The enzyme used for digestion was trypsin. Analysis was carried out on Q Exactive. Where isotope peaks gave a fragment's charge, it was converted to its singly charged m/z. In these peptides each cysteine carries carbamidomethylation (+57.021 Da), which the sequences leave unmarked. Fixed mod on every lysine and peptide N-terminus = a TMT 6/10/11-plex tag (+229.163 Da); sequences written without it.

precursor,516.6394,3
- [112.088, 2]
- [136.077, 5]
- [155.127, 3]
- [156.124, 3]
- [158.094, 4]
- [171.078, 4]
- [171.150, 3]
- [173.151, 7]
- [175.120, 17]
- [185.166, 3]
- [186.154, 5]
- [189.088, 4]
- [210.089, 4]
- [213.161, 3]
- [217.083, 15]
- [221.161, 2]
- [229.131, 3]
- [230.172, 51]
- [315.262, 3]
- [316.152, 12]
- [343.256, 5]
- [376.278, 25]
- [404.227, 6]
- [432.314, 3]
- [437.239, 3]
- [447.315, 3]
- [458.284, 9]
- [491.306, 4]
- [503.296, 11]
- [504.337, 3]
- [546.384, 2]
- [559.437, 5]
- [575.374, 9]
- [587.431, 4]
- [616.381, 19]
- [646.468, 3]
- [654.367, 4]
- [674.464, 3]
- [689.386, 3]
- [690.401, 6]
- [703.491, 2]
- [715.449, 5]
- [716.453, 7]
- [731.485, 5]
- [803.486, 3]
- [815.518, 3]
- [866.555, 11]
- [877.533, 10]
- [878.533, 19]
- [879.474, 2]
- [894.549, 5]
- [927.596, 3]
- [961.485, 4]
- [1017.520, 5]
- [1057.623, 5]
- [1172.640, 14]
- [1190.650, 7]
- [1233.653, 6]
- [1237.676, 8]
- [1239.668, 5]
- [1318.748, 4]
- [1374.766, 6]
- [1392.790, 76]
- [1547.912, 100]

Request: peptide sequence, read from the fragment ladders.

At charge 3+, a precursor m/z of 516.6394 gives a neutral mass of 1546.896 Da.

y series, read from the C-terminus, starting from water plus a proton (19.018):
y1 376.278: +357.260 = K(+229.16)
y2 491.306: +115.028 = D
y3 654.367: +163.061 = Y
y 961.485: +307.118 = a gap consistent with C(+57.02) + F
End of the y ladder to MH+: 586.42 = K(+229.16) with the terminal +229.16

b series, read from the N-terminus, beginning at a proton (1.007):
b1 587.431: +586.424 = K(+229.16) with the terminal +229.16
b2 674.464: +87.033 = S
b3 731.485: +57.021 = G
b4 894.549: +163.064 = Y
b5 1057.623: +163.074 = Y
b6 1172.640: +115.017 = D
Mass difference, last b ion to MH+ minus H2O: 357.25 = K(+229.16)

This spectrum was matched to KSGYYDK, which has a computed mass of 1546.896 Da.

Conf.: confident
Peak annotations:
- 376.278: y1
- 491.306: y2
- 654.367: y3
- 961.485: y6
- 587.431: b1
- 674.464: b2
- 731.485: b3
- 894.549: b4
- 1057.623: b5
- 1172.640: b6
- 559.437: a1
- 646.468: a2
- 703.491: a3
- 866.555: a4
- 1547.912: p
- 136.077: imm(Y)
- 230.172: whole tag